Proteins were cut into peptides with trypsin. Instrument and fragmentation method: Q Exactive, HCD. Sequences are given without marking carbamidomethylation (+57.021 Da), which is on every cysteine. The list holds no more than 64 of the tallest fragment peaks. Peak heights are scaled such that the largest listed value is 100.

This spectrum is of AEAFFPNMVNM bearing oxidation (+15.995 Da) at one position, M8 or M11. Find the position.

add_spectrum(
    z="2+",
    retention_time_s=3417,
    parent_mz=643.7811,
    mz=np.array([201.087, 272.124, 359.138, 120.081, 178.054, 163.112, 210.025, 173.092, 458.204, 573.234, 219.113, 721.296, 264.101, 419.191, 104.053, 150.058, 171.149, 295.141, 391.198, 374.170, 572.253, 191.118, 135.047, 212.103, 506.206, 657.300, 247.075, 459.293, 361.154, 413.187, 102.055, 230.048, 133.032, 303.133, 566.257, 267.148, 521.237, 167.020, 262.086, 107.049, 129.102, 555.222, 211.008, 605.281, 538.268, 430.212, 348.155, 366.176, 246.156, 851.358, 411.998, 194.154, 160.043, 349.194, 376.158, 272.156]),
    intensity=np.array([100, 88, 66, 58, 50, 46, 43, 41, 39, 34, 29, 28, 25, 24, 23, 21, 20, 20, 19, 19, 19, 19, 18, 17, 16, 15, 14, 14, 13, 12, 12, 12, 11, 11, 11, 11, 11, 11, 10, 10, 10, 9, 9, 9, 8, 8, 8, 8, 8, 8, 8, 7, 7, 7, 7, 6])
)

The modification sits at M8, so the peptide is AEAFFPNM[Oxidation]VNM. Checked against y1 at 150.058 and y2 at 264.101: M8 fits, no fit for M11.

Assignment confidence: very high, 99%
Peak labels:
* 150.058 = y1
* 264.101 = y2
* 721.296 = y6
* 201.087 = b2
* 272.124 = b3
* 419.191 = b4
* 566.257 = b5
* 247.075 = y2-NH3
* 657.300 = y6-CH4SO
* 173.092 = a2
* 391.198 = a4
* 538.268 = a5
* 348.155 = internal EAF
* 359.138 = internal PNM[Oxidation]
* 361.154 = internal NM[Oxidation]V
* 458.204 = internal PNM[Oxidation]V
* 506.206 = internal FPNM[Oxidation]
* 102.055 = immonium E
* 104.053 = immonium M
* 120.081 = immonium F